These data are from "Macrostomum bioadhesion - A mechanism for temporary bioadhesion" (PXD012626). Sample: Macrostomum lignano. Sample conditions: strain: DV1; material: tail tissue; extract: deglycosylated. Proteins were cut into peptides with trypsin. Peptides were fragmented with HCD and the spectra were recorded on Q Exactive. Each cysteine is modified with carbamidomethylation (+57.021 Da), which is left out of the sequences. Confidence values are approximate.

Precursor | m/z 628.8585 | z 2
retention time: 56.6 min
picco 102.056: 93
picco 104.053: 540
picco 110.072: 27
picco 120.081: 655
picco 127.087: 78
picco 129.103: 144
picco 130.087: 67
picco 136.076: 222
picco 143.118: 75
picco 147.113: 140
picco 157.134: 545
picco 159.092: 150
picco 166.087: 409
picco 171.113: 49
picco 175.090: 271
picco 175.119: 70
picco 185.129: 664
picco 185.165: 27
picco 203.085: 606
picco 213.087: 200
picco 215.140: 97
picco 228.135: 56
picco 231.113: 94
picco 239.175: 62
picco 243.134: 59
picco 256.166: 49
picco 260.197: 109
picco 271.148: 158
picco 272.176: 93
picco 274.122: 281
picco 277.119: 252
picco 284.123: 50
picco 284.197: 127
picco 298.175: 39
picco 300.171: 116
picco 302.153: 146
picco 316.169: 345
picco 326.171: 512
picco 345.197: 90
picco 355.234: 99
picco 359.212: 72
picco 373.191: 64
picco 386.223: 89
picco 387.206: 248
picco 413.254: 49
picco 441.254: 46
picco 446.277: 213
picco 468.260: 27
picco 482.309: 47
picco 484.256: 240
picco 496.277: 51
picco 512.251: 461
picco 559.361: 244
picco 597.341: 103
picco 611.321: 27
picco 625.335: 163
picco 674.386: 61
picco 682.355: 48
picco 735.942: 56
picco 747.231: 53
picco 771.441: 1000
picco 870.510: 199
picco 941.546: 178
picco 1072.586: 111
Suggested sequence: LAMAVPDLWIK, 99%
Theoretical neutral mass: 1255.6999 Da; Bonds covered: 9 of 10
Fragment assignments:
- y(1), 147.113
- y(2), 260.197
- y(3), 446.277
- y(4), 559.361
- y(5), 674.386
- y(6), 771.441
- y(6)++, 386.223
- y(7), 870.510
- y(8), 941.546
- y(9), 1072.586
- b(2), 185.129
- b(3), 316.169
- b(4), 387.206
- y(1)-H2O, 129.103
- y(1)-NH3, 130.087
- b(5)-H2O, 468.260
- a(2), 157.134
- a(4), 359.212
- int AV-CO, 143.118
- int AV, 171.113
- int AM-CO, 175.090
- int AM, 203.085
- int PD, 213.087
- int LW-CO, 272.176
- int AMA, 274.122
- int LW, 300.171
- int MAV, 302.153
- int PDL, 326.171
- int AMAV, 373.191
- int LWI, 413.254
- int PDLW, 512.251
- int PDLWI, 625.335
- Imm-M, 104.053
- Imm-W, 159.092